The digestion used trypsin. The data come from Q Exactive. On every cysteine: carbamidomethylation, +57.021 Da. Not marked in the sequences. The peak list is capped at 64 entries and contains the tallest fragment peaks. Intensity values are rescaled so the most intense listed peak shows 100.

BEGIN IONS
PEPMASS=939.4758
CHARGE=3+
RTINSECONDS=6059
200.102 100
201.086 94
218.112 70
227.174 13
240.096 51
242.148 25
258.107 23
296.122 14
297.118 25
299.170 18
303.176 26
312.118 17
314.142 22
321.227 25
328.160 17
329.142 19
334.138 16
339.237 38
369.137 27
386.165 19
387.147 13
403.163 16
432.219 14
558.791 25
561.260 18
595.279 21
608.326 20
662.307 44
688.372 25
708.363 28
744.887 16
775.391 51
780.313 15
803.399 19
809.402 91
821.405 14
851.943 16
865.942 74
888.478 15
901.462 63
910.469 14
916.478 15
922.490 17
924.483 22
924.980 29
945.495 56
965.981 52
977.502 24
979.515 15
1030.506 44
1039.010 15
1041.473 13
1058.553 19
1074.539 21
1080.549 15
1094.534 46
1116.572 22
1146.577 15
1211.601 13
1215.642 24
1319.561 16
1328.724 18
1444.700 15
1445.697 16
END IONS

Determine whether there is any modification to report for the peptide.
None.

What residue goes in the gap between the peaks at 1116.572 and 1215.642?
Taking the difference yields 99.070, in agreement with valine (V), residue mass 99.068.

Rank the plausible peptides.
IQESHITLGHVLCELAEEQLLGQQA (prob. 0.99)

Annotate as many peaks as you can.
200.102	y2-H2O
201.086	y2-NH3
218.112	y2
227.174	internal LL
240.096	internal QE-H2O
242.148	b2
258.107	internal QE
299.170	internal LGQ
314.142	internal GQQ
328.160	y3-H2O
329.142	y3-NH3
369.137	internal EEQ-H2O
386.165	y4-NH3
387.147	internal EEQ
403.163	internal LCE
558.791	b10²⁺
595.279	b5
608.326	b11²⁺
708.363	b6
744.887	b13²⁺
865.942	b15²⁺
901.462	b16²⁺
922.490	b8
965.981	b17²⁺
979.515	b9
1030.506	b18²⁺
1094.534	b19²⁺
1116.572	b10
1215.642	b11
1328.724	b12

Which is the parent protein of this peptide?
Phosphoheptose isomerase (gmhA, A0A0K2GJ66), residues 168 to 192.